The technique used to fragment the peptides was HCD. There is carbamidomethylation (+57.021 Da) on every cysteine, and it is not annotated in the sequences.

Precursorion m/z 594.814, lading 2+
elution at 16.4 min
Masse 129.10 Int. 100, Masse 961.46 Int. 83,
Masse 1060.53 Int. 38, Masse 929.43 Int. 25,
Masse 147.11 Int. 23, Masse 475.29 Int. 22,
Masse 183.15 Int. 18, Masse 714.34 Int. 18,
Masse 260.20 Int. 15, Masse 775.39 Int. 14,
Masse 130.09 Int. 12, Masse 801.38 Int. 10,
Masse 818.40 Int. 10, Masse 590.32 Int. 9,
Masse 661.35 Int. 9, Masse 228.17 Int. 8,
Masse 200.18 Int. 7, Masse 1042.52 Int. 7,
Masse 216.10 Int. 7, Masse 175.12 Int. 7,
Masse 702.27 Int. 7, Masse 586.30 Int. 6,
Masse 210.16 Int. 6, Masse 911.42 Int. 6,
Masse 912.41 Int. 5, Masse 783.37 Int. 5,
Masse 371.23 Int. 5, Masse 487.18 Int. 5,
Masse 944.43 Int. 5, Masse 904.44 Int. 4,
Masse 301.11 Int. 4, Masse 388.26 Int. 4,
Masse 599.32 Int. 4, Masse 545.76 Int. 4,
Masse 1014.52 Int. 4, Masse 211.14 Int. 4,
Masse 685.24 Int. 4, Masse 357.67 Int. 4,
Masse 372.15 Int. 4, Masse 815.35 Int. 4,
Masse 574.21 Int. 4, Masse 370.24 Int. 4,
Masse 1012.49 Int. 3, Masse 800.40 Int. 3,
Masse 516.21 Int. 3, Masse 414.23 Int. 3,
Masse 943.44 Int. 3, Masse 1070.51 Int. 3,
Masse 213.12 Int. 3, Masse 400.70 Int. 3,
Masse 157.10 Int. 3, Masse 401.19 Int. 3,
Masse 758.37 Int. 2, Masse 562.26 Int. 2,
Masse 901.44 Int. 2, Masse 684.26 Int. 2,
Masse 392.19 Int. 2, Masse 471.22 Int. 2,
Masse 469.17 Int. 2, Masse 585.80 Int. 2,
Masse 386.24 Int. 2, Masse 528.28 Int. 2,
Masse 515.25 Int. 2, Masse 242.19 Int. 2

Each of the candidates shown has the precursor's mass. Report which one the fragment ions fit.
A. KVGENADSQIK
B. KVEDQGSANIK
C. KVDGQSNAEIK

A - KVGENADSQIK. The number of matched b and y ions is 20 for A, 7 for B and 11 for C.

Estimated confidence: secure, 99%
Fragment ions:
  129.10 y1-H2O
  130.09 y1-NH3
  147.11 y1
  157.10 int VG
  200.18 a2
  210.16 b2-H2O
  211.14 b2-NH3
  216.10 int SQ
  228.17 b2
  242.19 y2-H2O
  260.20 y2
  301.11 int GEN
  357.67 b7++
  370.24 y3-H2O
  371.23 y3-NH3
  372.15 int GENA
  386.24 a4
  388.26 y3
  392.19 b8-H2O++
  401.19 b8++
  414.23 b4
  475.29 y4
  528.28 b5
  585.80 precursor-H2O++
  586.30 precursor-NH3++
  590.32 y5
  599.32 b6
  661.35 y6
  714.34 b7
  758.37 y7-NH3
  775.39 y7
  783.37 b8-H2O
  801.38 b8
  901.44 a9
  904.44 y8
  911.42 b9-H2O
  912.41 b9-NH3
  929.43 b9
  943.44 y9-H2O
  944.43 y9-NH3
  961.46 y9
  1014.52 a10
  1042.52 b10
  1060.53 y10